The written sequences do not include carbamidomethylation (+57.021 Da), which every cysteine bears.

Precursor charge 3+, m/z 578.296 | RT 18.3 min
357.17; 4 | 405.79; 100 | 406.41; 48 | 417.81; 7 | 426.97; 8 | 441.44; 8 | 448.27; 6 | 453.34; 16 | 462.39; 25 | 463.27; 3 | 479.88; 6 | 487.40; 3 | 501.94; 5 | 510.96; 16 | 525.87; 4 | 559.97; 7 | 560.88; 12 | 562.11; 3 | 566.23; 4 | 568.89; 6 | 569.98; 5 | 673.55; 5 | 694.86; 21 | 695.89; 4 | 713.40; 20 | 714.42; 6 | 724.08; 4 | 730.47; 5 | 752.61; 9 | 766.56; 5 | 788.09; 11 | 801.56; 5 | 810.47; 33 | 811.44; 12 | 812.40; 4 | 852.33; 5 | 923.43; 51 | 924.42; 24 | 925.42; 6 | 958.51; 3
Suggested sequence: ASAGGAGHATAAPPEVAAAR [high]
Mods: none
Formula: C72H117N25O25
Matched intensity: 67%
From protein: Uncharacterized protein (CHLRE_12g525150v5, A0A2K3D4C3)
Protein positions: 360-379
Taxon: Chlamydomonas reinhardtii
Precursor neutral mass: 1731.866 Da
Peak identities: 405.79: y8 2+; 426.97: b11 2+; 441.44: y9 2+; 453.34: b12-H2O 2+; 462.39: b12 2+; 487.40: y5; 510.96: b13 2+; 673.55: b16 2+; 713.40: y7; 714.42: y7 13C; 724.08: y16 2+; 752.61: y17 2+; 788.09: y18 2+; 810.47: y8; 811.44: y8 13C; 852.33: b11; 923.43: b12; 924.42: b12 13C

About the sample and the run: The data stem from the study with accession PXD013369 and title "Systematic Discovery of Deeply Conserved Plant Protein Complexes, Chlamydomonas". The sample was obtained from Chlamydomonas reinhardtii. Recorded for this sample: run type: fraction series; material: whole cells; fraction: 50. The enzyme used for digestion was trypsin. Fragmented by CID. Low-resolution MS/MS; allow 0.5 m/z on fragment masses.